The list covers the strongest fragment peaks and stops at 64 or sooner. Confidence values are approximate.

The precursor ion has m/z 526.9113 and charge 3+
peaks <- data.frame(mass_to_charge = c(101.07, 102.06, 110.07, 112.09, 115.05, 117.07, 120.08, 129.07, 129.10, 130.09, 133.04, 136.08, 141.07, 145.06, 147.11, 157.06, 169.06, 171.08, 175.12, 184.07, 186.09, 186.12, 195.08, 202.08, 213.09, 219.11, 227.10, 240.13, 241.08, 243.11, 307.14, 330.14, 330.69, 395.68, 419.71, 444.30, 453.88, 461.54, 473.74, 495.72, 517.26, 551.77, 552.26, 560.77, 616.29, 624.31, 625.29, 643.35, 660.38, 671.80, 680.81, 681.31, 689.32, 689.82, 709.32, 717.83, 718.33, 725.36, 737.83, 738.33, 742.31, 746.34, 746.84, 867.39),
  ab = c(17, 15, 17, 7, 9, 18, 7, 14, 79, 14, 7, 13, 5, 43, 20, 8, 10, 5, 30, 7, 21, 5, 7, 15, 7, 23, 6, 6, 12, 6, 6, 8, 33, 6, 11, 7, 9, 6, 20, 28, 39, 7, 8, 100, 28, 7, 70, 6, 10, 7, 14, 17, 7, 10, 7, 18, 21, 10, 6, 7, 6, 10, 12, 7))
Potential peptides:
#1 SGGQESSGNDSELRR (high)
PTMs: none
Theoretical neutral mass: 1577.7030 Da
Precursor error: +5.7 ppm
Bond coverage: 10 of 14
Order not fixed by the main ion series: G8-D10, S11-E12, L13-R14
Ions assigned:
- Q immonium, 101.07
- E immonium, 102.06
- R-NH3 immonium, 112.09
- int(GG), 115.05
- a2, 117.07
- b2, 145.06
- y1, 175.12
- b3-H2O, 184.07
- int(GQ), 186.09
- b3, 202.08
- int(GGQ), 243.11
- b4, 330.14
- y5++, 330.69
- y3, 444.30
- y8++, 473.74
- y9++, 517.26
- y10-H2O++, 551.77
- y10-H2O++ 13C, 552.26
- y10++, 560.77
- y11-H2O++, 616.29
- y11++, 625.29
- y5-NH3, 643.35
- y5, 660.38
- y12-NH3++, 680.81
- y12-NH3++ 13C, 681.31
- y12++, 689.32
- y12++ 13C, 689.82
- y13-NH3++, 709.32
- y13++, 717.83
- y13++ 13C, 718.33
- y14-NH3++, 737.83
- y14-NH3++ 13C, 738.33
- y14++, 746.34
- y14++ 13C, 746.84

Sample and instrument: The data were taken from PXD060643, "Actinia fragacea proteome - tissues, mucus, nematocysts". The sample originates from Actinia fragacea. Sample details: extract: SDT buffer protein extract, trypsin digest. The proteins were cleaved with trypsin. Precursors were fragmented using HCD; instrument: Q Exactive HF.